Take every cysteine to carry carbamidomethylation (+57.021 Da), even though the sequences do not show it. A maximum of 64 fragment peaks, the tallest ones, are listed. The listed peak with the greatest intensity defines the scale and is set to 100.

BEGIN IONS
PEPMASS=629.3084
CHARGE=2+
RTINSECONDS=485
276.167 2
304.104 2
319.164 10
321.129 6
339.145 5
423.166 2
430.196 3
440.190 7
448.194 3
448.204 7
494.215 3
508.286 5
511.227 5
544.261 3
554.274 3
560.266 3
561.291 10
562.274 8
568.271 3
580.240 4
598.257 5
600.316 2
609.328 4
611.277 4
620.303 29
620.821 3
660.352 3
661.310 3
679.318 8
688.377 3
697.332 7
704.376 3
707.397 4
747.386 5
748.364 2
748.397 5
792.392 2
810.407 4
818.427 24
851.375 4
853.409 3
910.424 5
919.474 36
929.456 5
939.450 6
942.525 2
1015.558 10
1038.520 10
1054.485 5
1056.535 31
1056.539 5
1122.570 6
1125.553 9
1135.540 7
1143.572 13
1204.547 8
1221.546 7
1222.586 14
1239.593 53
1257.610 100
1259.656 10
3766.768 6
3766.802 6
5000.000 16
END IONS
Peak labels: 319.16 [y3 +DGK], 448.20 [y4 +E], 561.29 [y5 +L], 660.35 [y6 +V], 747.39 [y7 +S], 818.43 [y8 +A], 919.47 [y9 +T], 1056.54 [y10 +H], 1143.57 [y11 +S], 339.15 [b3 +NSH], 440.19 [b4 +T], 511.23 [b5 +A], 598.26 [b6 +S], 697.33 [b7 +V], 810.41 [b8 +L], 939.45 [b9 +E], 1054.49 [b10 +D], 430.20 [y4-H2O], 544.26 [y5-NH3], 1038.52 [y10-H2O], 1125.55 [y11-H2O], 321.13 [b3-H2O], 423.17 [b4-NH3], 580.24 [b6-H2O], 679.32 [b7-H2O], 792.39 [b8-H2O], 620.30 [precursor-H2O++], 1257.61 [precursor]
First choice: NSHTASVLEDGK - 99%
Elemental formula: C51H84N16O21
Explained intensity: 61%
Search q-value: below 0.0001
Source protein: Kelch domain protein-like protein (B3G4D7)
Residues: 308-319
Precursor neutral mass: 1256.602 Da

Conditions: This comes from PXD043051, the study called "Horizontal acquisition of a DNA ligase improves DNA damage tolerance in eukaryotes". The sample under study is from Adineta vaga. Experimental condition: material: whole animal soluble protein extract. Protease: trypsin. Acquisition instrument: timsTOF Pro.